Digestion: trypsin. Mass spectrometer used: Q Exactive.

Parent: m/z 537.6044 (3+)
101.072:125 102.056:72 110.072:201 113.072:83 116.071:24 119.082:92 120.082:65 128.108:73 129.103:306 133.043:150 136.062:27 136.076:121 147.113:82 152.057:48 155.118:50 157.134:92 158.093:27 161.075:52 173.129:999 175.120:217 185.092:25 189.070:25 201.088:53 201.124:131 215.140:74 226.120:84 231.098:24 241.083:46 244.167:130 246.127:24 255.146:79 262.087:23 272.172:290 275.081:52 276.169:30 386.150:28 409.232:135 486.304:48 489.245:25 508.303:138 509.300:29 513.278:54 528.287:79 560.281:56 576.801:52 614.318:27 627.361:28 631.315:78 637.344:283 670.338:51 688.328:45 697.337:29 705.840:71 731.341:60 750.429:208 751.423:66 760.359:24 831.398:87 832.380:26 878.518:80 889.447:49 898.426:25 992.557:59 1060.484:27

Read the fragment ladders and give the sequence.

The precursor sits at m/z 537.6044 with charge 3+, so the neutral mass is 1609.791 Da.

Reading from the C-terminal end, the y series starts at water plus a proton (19.018):
y1 175.120: +156.102 = R
y2 272.172: +97.052 = P
y3 409.232: +137.060 = H
y4 508.303: +99.071 = V
y5 637.344: +129.041 = E
y6 750.429: +113.085 = L/I
y7 878.518: +128.089 = K
y8 992.557: +114.039 = N
Last y ion to MH+: 618.24 = a stretch that the mass alone does not identify

Putting the steps together: (618.24 Da)NKLEVHPR. This is not a full sequence. L = Leu or Ile.

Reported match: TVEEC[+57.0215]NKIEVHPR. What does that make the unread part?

- TVEEC[+57.0215]: calculated 618.232, observed 618.24
The whole peptide comes to 1609.788 Da, against 1609.791 measured.

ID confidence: 99%
Peak labels:
- Imm-E, 102.056
- Imm-H, 110.072
- Imm-C(cam), 133.043
- y1-NH3, 158.093
- a2, 173.129
- y1, 175.120
- b2, 201.124
- y2-NH3, 255.146
- y2, 272.172
- int(C[+57.0215]N), 275.081
- y3, 409.232
- y4, 508.303
- y9 2+, 576.801
- y5, 637.344
- y11-NH3 2+, 697.337
- y11 2+, 705.840
- y6, 750.429
- y7, 878.518
- y8, 992.557